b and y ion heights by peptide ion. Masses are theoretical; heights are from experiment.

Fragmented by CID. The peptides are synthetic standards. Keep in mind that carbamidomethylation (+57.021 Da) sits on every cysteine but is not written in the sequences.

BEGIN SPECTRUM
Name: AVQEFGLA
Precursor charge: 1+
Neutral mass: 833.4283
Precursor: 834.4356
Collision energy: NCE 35
m/z  RA (%)  Ion
745.388  100  b7
664.330  5  y6
632.304  11  b6
575.282  13  b5
536.271  2  y5
428.214  4  b4
407.229  1  y4
END SPECTRUM

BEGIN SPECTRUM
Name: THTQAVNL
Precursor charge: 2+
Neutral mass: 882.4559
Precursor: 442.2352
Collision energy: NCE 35
m/z  RA (%)  Ion
752.369  38  b7
645.357  2  y6
638.326  100  b6
539.257  12  b5
468.220  4  b4
416.250  7  y4
376.688  34  b7 2+
345.213  7  y3
319.666  7  b6 2+
246.145  61  y2
239.114  2  b2
132.102  5  y1
END SPECTRUM

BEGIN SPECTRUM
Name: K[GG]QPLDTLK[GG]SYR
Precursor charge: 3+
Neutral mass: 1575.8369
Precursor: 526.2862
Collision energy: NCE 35
m/z  RA (%)  Ion
996.511  4  y7
910.499  13  b7
881.484  3  y6
797.415  19  b6
780.436  10  y5
701.870  5  b10 2+
696.367  26  b5
667.857  23  y10 2+
667.352  75  y4
620.338  7  b9 2+
603.828  100  y9 2+
581.341  7  b4
576.822  33  b8 2+
555.301  5  y8 2+
498.759  9  y7 2+
455.753  11  b7 2+
441.246  54  y6 2+
425.214  64  y3
399.211  8  b6 2+
390.722  21  y5 2+
371.204  33  b2
348.687  3  b5 2+
338.182  13  y2
334.180  25  y4 2+
291.174  1  b4 2+
213.111  2  y3 2+
175.119  6  y1
END SPECTRUM

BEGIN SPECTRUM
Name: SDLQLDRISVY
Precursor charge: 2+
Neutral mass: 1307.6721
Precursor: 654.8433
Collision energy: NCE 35
m/z  RA (%)  Ion
1127.605  51  b10
1028.537  58  b9
993.536  9  y8
941.505  53  b8
865.478  25  y7
828.421  30  b7
752.394  26  y6
672.320  6  b6
637.367  21  y5
564.306  100  b10 2+
557.293  15  b5
553.814  15  y9 2+
514.772  25  b9 2+
497.272  9  y8 2+
481.266  15  y4
471.256  9  b8 2+
444.209  8  b4
414.714  2  b7 2+
368.182  11  y3
316.150  6  b3
281.150  28  y2
END SPECTRUM

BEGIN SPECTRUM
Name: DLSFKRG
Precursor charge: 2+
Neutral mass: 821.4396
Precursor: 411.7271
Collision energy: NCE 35
m/z  RA (%)  Ion
594.336  80  y5
507.304  30  y4
374.211  11  b6 2+
360.235  22  y3
354.214  100  y6 2+
316.150  6  b3
297.672  72  y5 2+
296.160  1  b5 2+
254.156  4  y4 2+
232.140  5  y2
229.118  15  b2
END SPECTRUM